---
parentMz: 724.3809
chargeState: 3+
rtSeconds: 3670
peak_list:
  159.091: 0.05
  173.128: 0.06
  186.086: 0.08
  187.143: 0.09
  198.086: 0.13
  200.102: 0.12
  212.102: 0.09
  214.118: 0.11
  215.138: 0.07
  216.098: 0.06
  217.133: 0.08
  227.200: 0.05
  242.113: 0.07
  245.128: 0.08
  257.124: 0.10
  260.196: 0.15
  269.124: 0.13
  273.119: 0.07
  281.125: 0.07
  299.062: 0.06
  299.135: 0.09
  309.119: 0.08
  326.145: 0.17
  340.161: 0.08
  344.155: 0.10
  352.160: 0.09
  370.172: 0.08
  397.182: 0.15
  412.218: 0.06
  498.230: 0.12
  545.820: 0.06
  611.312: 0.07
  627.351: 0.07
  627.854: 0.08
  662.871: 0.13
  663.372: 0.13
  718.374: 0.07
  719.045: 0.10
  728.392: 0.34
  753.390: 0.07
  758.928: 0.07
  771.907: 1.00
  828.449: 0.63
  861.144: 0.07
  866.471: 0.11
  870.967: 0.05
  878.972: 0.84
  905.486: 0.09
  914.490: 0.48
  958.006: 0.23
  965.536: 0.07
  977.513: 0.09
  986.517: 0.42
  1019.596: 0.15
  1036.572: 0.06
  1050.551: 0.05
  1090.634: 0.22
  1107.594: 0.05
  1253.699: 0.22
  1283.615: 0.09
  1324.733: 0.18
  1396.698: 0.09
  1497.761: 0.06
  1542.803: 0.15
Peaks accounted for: 186.086 = int(GAG); 187.143 = y3 2+; 198.086 = int(AGS-H2O); 200.102 = b3; 215.138 = int(TL); 216.098 = int(AGS); 257.124 = b4; 260.196 = y2; 273.119 = int(GAGS); 326.145 = b5-H2O; 344.155 = b5; 397.182 = b6-H2O; 498.230 = b7-H2O; 545.820 = y11 2+; 611.312 = b8-H2O; 627.351 = y12 2+; 627.854 = y12 2+ iso1; 662.871 = y13 2+; 663.372 = y13 2+ iso1; 718.374 = precursor-H2O 3+; 728.392 = y14 2+; 771.907 = y15 2+; 828.449 = y16 2+; 878.972 = y17 2+; 905.486 = y18-H2O 2+; 914.490 = y18 2+; 958.006 = y19 2+; 977.513 = y20-H2O 2+; 986.517 = y20 2+; 1019.596 = y10; 1050.551 = y22 2+; 1090.634 = y11; 1253.699 = y12; 1324.733 = y13; 1542.803 = y15
Proposed sequence: AGAGSATLSMAYAGARFAGSLLK - very high
PTMs: none
Molecular formula: C95H155N27O29S
Monoisotopic mass: 2170.1205 Da
Precursor mass error: +0.2 ppm
Backbone bonds with an ion: 14 of 22
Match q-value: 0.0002
From protein: Malate dehydrogenase, mitochondrial (Mdh2, Q9VEB1)
Species: Drosophila melanogaster

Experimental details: The sample originates from Drosophila melanogaster. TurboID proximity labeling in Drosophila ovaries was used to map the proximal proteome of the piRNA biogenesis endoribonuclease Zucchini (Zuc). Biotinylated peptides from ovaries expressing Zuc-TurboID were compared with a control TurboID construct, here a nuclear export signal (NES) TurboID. The sample: material: ovary; extract: streptavidin-enriched biotinylated peptides. enzyme=trypsin. Instrument and fragmentation method: Orbitrap Eclipse, HCD.